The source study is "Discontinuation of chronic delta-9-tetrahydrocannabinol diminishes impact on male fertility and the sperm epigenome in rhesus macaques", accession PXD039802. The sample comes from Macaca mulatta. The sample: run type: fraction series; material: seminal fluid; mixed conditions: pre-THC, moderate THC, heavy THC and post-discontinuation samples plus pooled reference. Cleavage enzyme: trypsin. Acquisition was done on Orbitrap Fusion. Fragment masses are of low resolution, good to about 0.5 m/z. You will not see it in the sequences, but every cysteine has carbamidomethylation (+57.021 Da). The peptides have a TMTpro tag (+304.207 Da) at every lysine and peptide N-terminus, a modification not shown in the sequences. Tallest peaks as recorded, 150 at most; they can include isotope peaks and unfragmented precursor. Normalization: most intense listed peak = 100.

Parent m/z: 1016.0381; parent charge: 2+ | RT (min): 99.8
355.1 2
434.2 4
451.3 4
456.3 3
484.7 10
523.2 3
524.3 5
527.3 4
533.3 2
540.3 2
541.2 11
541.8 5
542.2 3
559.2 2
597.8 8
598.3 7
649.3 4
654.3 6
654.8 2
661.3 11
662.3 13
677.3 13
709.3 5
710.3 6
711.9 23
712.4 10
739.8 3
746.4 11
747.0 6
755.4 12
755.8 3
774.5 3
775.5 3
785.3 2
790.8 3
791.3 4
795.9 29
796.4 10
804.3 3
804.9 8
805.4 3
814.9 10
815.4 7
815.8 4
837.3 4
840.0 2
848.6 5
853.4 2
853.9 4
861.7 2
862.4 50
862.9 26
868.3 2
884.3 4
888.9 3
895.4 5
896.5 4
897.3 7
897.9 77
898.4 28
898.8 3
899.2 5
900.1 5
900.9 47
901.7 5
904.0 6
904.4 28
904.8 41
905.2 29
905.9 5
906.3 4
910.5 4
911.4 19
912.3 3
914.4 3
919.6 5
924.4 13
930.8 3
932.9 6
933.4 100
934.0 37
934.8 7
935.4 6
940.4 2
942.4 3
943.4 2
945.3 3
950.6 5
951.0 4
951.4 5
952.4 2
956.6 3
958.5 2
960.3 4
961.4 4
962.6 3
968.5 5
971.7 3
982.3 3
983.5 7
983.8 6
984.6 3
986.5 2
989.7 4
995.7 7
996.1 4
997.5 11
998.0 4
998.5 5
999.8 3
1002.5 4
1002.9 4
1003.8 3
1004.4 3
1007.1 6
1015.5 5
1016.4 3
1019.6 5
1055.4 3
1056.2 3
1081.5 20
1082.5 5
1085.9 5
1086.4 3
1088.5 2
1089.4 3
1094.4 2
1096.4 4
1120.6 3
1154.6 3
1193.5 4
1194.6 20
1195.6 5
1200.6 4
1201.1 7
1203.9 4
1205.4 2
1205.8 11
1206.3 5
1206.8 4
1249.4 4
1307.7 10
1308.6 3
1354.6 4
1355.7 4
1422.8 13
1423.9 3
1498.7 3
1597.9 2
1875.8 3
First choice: EVGSPHGIILDSVDAAF
Assignment confidence: confident, 99%
PTMs: only the fixed ones
Matched intensity: 39%
Bond coverage: 15 of 16
Stretches of unproven order: G3-S4
What each peak is:
m/z 933.4: b16++
m/z 897.9: b15++
m/z 862.4: b14++
m/z 795.9: b13-H2O++
m/z 711.9: b11++
m/z 1194.6: b9+
m/z 1081.5: b8+
m/z 911.4: b6+
m/z 1422.8: b11+
m/z 677.3: b4+
m/z 755.4: b12++
m/z 746.4: a5+
m/z 541.2: b8++
m/z 1307.7: b10+
m/z 804.9: b13++
m/z 968.5: b7+
m/z 1082.5: b8+ 13C
m/z 1195.6: b9+ 13C
m/z 1354.6: y13+
m/z 837.3: y8+
m/z 434.2: b1+
m/z 649.3: a4+
m/z 1355.7: y13+ 13C
m/z 1423.9: b11+ 13C
m/z 1498.7: y15+
m/z 912.3: b6+ 13C
m/z 1308.6: b10+ 13C
m/z 774.5: b5+
m/z 1120.6: y11+
m/z 533.3: b2+
m/z 940.4: a7+